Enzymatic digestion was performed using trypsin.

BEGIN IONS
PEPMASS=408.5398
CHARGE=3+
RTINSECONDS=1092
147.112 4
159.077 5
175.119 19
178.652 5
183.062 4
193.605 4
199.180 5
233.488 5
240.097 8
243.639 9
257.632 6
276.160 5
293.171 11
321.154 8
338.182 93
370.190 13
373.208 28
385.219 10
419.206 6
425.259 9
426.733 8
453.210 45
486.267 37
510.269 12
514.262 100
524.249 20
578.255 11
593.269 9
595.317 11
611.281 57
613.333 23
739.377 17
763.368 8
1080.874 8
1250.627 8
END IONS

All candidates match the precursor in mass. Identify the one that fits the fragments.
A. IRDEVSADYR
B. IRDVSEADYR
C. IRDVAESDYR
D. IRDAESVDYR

A.

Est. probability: 0.99
Matched peaks: 514.262 [b4], 338.182 [y2], 611.281 [y5], 453.210 [y3], 486.267 [a4], 613.333 [b5], 524.249 [y4], 175.119 [y1], 595.317 [b5-H2O], 385.219 [b3], 593.269 [y5-H2O], 321.154 [y2-NH3], 257.632 [b4++], 159.077 [internal-SA]